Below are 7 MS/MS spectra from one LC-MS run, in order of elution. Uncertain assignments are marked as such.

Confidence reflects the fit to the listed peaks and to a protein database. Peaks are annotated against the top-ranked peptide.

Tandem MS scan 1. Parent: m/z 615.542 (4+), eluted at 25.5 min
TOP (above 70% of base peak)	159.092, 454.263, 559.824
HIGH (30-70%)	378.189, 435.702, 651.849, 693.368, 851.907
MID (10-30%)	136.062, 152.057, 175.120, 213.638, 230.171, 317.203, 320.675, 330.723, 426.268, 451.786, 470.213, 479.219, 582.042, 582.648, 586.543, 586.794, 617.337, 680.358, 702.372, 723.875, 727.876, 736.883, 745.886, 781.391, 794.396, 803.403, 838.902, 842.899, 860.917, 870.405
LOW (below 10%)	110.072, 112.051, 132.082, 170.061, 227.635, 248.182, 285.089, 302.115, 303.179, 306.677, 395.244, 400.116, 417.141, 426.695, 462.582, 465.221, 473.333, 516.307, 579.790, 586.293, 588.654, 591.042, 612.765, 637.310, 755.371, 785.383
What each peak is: 110.072 H immonium; 159.092 W immonium; 175.120 y1+; 227.635 b2++; 230.171 cleaved tag; 302.115 int. WD; 303.179 y3+; 317.203 b1+; 320.675 b3++; 330.723 y4++; 378.189 b4++; 395.244 y5++; 417.141 int. WDD; 426.268 a2+; 426.695 b5-H2O++; 435.702 b5++; 451.786 y6++; 454.263 b2+; 470.213 b6-H2O++; 479.219 b6++; 516.307 y7++; 559.824 y8++; 617.337 y9++; 651.849 y10-H3PO4++; 702.372 y11-H3PO4++; 745.886 y12-H3PO4++; 755.371 b4+; 803.403 y13-H3PO4++; 860.917 y14-H3PO4++; 870.405 b5+
Assignment: [TMT6plex]-SHWDDSTS[Phospho]DSELEK[TMT6plex]GAR selected as M+1 [85%] / [TMT6plex]-SHWDDST[Phospho]SDSELEK[TMT6plex]GAR selected as M+1 [5%]
Intensity explained: 63% | Backbone bonds with an ion: 14 of 16

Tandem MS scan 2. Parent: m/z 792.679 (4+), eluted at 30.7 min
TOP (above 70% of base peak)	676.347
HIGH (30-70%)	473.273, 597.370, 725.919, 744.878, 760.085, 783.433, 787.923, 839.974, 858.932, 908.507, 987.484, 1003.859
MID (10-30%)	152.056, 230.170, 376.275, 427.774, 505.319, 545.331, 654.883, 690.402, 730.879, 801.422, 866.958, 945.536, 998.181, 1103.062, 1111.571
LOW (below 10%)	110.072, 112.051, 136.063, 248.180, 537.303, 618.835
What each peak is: 110.072 H immonium; 230.170 cleaved tag; 376.275 y1+; 473.273 b4++; 505.319 y2+; 537.303 b5++; 597.370 y6++; 618.835 b6++; 654.883 y7++; 676.347 b7++; 690.402 y8++; 725.919 y9++; 744.878 b8++; 783.433 y10++; 787.923 precursor-H2O++++; 801.422 b9++; 839.974 y11++; 858.932 b10++; 908.507 y12++; 945.536 b4+; 987.484 b13++; 1103.062 y15-NH3++; 1111.571 y15++
Assignment: [TMT6plex]-NK[TMT6plex]EDQYDHLDAADMTK[TMT6plex]VEK[TMT6plex] selected as M+1 [99%]
Intensity explained: 77% | Backbone bonds with an ion: 12 of 18

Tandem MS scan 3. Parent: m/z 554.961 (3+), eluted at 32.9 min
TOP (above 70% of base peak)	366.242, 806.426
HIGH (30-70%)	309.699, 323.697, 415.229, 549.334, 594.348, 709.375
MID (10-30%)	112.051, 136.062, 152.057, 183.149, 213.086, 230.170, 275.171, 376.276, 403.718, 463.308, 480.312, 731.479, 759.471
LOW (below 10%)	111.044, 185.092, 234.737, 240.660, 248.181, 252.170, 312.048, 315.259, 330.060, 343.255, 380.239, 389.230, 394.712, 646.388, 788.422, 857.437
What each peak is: 185.092 int. PD-CO; 213.086 int. PD; 230.170 cleaved tag; 240.660 b2++; 275.171 b3-H3PO4++; 315.259 a1+; 323.697 b4-H3PO4++; 343.255 b1+; 376.276 y1+; 380.239 b5-H3PO4++; 394.712 y5-H2O++; 403.718 y5++; 463.308 y2+; 480.312 b2+; 549.334 b3-H3PO4+; 594.348 y3+; 646.388 b4-H3PO4+; 709.375 y4+; 759.471 b5-H3PO4+; 788.422 y5-H2O+; 806.426 y5+
Assignment: [TMT6plex]-IHS[Phospho]PIPDMSK[TMT6plex] [99%]
Intensity explained: 60% | Backbone bonds with an ion: 7 of 9

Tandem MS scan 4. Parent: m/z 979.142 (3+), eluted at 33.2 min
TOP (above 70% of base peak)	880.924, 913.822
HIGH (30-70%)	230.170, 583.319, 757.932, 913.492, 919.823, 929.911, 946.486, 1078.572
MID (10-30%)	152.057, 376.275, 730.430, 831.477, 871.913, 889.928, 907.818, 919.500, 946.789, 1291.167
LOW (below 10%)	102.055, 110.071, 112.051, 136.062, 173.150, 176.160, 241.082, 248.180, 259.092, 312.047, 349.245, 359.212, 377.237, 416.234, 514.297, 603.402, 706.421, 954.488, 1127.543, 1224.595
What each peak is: 102.055 E immonium; 110.071 H immonium; 230.170 cleaved tag; 349.245 a1+; 376.275 y1+; 377.237 b1+; 514.297 b2+; 583.319 b3-H3PO4+; 730.430 y4+; 757.932 y9++; 831.477 y5+; 1078.572 y15-H3PO4++
Assignment: [TMT6plex]-FHS[Phospho]PSTTWS[Phospho]PNK[TMT6plex]DTPQEK[TMT6plex] selected as M+1 [60%] / [TMT6plex]-FHS[Phospho]PS[Phospho]TTWSPNK[TMT6plex]DTPQEK[TMT6plex] selected as M+1 [15%] / [TMT6plex]-FHS[Phospho]PSTT[Phospho]WSPNK[TMT6plex]DTPQEK[TMT6plex] selected as M+1 [5%] / [TMT6plex]-FHS[Phospho]PST[Phospho]TWSPNK[TMT6plex]DTPQEK[TMT6plex] selected as M+1 [5%]

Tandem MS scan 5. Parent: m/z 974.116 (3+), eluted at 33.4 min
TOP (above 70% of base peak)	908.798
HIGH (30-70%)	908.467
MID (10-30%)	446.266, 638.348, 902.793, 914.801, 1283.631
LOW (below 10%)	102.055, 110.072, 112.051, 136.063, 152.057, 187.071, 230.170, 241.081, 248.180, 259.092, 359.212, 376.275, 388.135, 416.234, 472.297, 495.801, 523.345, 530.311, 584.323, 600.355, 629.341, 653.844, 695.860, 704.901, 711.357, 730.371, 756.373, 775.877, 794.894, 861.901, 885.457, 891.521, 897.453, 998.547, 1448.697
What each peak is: 102.055 E immonium; 110.072 H immonium; 230.170 cleaved tag; 359.212 b1+; 376.275 y1+; 446.266 y5++; 472.297 b2+; 495.801 y6++; 523.345 y2+; 530.311 y7-H3PO4++; 600.355 b3+; 638.348 y9-H3PO4++; 695.860 y10-H3PO4++; 885.457 b6+; 891.521 y5+; 998.547 b7+; 1448.697 b11-H3PO4+
Assignment: [TMT6plex]-EIQNGNLHES[Phospho]DSES[Phospho]VPRDFK[TMT6plex] selected as M+1 [85%] / [TMT6plex]-EIQNGNLHES[Phospho]DS[Phospho]ESVPRDFK[TMT6plex] selected as M+1 [15%]
Intensity explained: 26% | Backbone bonds with an ion: 9 of 19

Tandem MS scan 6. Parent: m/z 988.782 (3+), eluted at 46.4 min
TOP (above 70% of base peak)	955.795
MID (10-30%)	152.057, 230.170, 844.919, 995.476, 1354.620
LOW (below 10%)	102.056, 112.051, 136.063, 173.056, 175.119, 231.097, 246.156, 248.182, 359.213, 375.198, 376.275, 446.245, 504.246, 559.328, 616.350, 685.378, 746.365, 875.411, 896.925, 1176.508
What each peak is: 102.056 E immonium; 175.119 y1+; 230.170 cleaved tag; 246.156 y2+; 359.213 b1+; 375.198 y3+; 446.245 b2+; 504.246 y4+; 559.328 b3+; 616.350 b4+; 685.378 b5-H3PO4+; 746.365 y6+; 844.919 b12-H3PO4++; 875.411 y7+; 896.925 y13++; 995.476 b14-H3PO4++; 1176.508 y9+
Assignment: [TMT6plex]-ESLGS[Phospho]EEESGK[TMT6plex]DWDELEEEAR selected as M+2 [90%] / [TMT6plex]-ESLGSEEES[Phospho]GK[TMT6plex]DWDELEEEAR selected as M+2 [10%]
Intensity explained: 41% | Backbone bonds with an ion: 12 of 20

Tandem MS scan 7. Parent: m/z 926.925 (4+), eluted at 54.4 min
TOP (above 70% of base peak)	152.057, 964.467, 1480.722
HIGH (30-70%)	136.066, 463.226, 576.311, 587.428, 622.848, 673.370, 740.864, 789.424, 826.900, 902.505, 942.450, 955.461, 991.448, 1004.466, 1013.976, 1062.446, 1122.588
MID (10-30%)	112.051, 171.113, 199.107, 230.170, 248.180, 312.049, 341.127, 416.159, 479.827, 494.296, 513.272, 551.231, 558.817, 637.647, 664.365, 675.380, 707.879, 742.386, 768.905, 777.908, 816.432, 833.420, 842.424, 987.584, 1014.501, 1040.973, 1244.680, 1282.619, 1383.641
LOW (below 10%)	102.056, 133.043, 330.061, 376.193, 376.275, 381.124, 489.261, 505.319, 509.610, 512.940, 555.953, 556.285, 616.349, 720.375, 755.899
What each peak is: 102.056 E immonium; 133.043 C(cam) immonium; 171.113 int. PT-CO; 199.107 int. PT; 230.170 cleaved tag; 376.193 y3+; 381.124 int. C[Carbamidomethyl]GY; 416.159 int. PTC[Carbamidomethyl]G; 463.226 y4+; 494.296 b5++; 558.817 b6++; 576.311 y5+; 587.428 b1+; 622.848 b7++; 664.365 b8-H2O++; 673.370 b8++; 675.380 y6+; 707.879 b9-H3PO4++; 740.864 y13++; 789.424 y7+; 826.900 b11-H3PO4++; 902.505 y8+; 987.584 b5+; 1062.446 b14++; 1122.588 y10+; 1244.680 b7+; 1282.619 y11+; 1480.722 y13+
Assignment: [TMT6plex]-K[TMT6plex]PSTDEQTS[Phospho]S[Phospho]AEEDVPTC[Carbamidomethyl]GYLNVLSNSR selected as M+2 [70%] / [TMT6plex]-K[TMT6plex]PSTDEQT[Phospho]SS[Phospho]AEEDVPTC[Carbamidomethyl]GYLNVLSNSR selected as M+2 [20%]

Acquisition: Species: Homo sapiens. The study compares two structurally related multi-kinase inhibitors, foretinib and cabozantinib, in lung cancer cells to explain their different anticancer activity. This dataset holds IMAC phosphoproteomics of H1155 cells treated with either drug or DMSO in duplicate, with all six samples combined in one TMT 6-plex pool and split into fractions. Experimental condition: strain: NCI-H1155; material: cells; health: lung cancer cell line; dose: 1 µM; time: 3 h; extract: IMAC phosphopeptide enrichment; tmt channels: DMSO vehicle, foretinib, cabozantinib (duplicates each). Digestion enzyme: trypsin. Acquisition instrument: Q Exactive.